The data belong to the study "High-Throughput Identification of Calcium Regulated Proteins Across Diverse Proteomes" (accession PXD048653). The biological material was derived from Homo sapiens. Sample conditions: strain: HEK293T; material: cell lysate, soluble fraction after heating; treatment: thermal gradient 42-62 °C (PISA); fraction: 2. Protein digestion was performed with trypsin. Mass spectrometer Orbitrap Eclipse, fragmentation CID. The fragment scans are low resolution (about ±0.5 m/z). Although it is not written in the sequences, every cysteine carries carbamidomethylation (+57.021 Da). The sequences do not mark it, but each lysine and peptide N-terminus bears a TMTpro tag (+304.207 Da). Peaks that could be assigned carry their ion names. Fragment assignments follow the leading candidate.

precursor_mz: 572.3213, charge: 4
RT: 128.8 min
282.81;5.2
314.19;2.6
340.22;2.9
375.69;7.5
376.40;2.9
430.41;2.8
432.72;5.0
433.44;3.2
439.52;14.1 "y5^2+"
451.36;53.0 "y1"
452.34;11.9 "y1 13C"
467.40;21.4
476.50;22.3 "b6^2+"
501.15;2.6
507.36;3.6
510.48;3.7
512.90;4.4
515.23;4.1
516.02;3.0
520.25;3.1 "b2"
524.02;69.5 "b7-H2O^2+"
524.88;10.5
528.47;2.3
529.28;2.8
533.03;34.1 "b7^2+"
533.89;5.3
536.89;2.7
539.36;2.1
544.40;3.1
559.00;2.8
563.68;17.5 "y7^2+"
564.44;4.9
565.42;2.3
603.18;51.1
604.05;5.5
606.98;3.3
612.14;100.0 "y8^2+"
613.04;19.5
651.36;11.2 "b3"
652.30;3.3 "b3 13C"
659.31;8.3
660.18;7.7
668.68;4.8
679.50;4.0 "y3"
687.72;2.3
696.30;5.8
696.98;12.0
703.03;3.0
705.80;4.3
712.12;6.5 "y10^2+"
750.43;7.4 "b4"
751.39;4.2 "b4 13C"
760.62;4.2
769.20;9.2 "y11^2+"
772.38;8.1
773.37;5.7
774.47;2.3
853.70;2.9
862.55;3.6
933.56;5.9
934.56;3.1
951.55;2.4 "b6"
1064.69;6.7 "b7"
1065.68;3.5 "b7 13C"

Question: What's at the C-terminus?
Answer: Lysine, i.e. K.

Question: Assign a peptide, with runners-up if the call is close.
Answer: QSMVNSLPTFPTDIK
Certainty: confident

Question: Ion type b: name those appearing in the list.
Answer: b2, b3, b4, b6 and b7.

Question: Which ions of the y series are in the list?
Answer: y1, y3, y5, y7, y8, y10 and y11.